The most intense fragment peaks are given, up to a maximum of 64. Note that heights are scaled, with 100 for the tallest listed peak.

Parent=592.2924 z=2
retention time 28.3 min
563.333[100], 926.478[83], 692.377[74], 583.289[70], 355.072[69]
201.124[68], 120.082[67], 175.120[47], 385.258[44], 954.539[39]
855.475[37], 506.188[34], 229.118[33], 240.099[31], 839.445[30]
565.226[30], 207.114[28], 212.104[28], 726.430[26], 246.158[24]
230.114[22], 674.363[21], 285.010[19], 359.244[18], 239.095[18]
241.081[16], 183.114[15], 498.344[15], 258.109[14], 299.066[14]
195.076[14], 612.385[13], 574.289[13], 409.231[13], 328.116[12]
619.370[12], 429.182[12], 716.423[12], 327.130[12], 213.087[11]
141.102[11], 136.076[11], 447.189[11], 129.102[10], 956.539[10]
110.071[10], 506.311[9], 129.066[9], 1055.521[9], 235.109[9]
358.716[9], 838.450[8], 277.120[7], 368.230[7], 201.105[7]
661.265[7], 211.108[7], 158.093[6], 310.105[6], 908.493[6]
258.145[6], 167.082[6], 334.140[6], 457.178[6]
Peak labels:
m/z 175.12: y1 +R
m/z 246.16: y2 +A
m/z 359.24: y3 +I
m/z 506.31: y4 +F
m/z 563.33: y5 +G
m/z 692.38: y6 +E
m/z 839.45: y7 +F
m/z 926.48: y8 +S
m/z 1055.52: y9 +E
m/z 258.11: b2 +QE
m/z 158.09: y1-NH3
m/z 674.36: y6-H2O
m/z 240.10: b2-H2O
m/z 241.08: b2-NH3
m/z 327.13: b3-H2O
m/z 328.12: b3-NH3
m/z 230.11: a2
m/z 583.29: precursor-H2O++
m/z 207.11: int. SF-CO
m/z 235.11: int. SF
m/z 277.12: int. FE
m/z 334.14: int. FEG
m/z 120.08: imm. F
Rank 1: QESFEGFIAR (99%)
Formula: C53H78N14O17
Monoisotopic mass: 1182.5669 Da
Error: +2.8 ppm
Share of listed intensity explained: 49%
Bonds covered: 9 of 9
Protein: Centrosomal protein of 78 kDa (CEP78, Q5JTW2)
Position in protein: 642-651
Taxon: Homo sapiens
Probable second peptide in the scan: EVVENNLPLR, charge 2, m/z 591.83; its peaks: b2 229.12, y3 385.26, y4 498.34, y5 612.39, y6 726.43, y7 855.48, y8 954.54

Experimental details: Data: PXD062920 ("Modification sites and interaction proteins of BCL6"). The sample comes from Homo sapiens. The study maps post-translational modification sites of the transcriptional repressor BCL6 and identifies its interacting proteins. BCL6 immunocomplexes were separated by gel, and the BCL6 band was excised and analysed by mass spectrometry. Sample details: material: BCL6 immunocomplex gel band; extract: BCL6 immunoprecipitation, in-gel trypsin digest; treatment: bait: BCL6. The proteins were cleaved with trypsin. MS/MS on Orbitrap Fusion Lumos, fragmentation by HCD.